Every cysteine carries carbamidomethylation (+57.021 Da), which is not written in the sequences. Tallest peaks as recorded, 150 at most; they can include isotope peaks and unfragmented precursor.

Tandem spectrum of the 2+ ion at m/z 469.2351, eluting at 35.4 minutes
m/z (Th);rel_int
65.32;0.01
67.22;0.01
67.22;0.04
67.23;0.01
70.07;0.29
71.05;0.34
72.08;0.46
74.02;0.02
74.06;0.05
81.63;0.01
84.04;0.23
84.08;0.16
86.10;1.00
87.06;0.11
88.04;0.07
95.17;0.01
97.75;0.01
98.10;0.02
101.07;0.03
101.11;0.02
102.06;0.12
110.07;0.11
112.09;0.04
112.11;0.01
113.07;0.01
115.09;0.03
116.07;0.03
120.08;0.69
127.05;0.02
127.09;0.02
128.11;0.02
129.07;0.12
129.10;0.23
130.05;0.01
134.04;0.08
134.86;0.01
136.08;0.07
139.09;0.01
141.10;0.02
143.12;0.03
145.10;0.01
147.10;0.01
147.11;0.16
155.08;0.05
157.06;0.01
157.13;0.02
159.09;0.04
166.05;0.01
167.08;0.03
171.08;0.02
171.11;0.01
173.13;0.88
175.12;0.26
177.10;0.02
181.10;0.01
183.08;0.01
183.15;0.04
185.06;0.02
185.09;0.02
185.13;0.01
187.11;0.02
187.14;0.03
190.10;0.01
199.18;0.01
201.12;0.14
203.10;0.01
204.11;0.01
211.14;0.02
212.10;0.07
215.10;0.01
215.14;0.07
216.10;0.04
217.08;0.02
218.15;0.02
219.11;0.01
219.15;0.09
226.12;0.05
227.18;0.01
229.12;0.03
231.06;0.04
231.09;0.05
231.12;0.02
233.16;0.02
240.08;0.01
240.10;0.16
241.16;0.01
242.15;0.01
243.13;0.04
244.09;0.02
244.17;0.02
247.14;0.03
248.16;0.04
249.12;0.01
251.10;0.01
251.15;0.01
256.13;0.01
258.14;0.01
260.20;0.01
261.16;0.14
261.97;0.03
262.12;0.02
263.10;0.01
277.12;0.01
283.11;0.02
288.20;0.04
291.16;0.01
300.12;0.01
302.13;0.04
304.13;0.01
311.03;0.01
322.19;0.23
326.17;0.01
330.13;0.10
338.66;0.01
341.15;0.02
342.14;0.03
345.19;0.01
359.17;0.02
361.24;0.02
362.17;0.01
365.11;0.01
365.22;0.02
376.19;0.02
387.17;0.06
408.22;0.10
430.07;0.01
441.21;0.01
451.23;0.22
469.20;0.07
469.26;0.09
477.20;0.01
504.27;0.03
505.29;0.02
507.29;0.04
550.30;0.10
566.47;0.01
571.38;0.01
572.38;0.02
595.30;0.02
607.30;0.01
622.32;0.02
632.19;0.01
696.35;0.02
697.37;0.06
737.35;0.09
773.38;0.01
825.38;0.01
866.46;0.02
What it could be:
1. SLDDVFNK: confident, 99%
Modifications: none; Formula: C41H64N10O15; Theoretical neutral mass: 936.4553 Da; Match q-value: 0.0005; Protein match: Neudesin (NENF, A0A8C0RUJ6); Residues: 126-133; Measured neutral mass: 936.456 Da; Order not fixed by the main ion series: S1-L2
Assigned peaks: y1 +K 147.11, y2 +N 261.16, y3 +F 408.22, y4 +V 507.29, y5 +D 622.32, y6 +D 737.35, b2 +SL 201.12, y1-H2O 129.10, a2 173.13, int(DV-CO) 187.11, int(DV) 215.10, int(VF-CO) 219.15, int(LD) 229.12, int(DD) 231.06, int(VF) 247.14, int(FN) 262.12, int(DDV) 330.13, int(DVF) 362.17, int(DDVF) 477.20, immonium V 72.08, immonium K-NH3 84.08, immonium L/I 86.10, immonium N 87.06, immonium D 88.04, immonium K 101.11, immonium F 120.08

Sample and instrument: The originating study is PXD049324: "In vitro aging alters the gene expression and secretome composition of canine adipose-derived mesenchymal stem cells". The sample was sourced from Canis lupus familiaris. Protein cleavage by trypsin. The peptides were measured on Q Exactive Plus.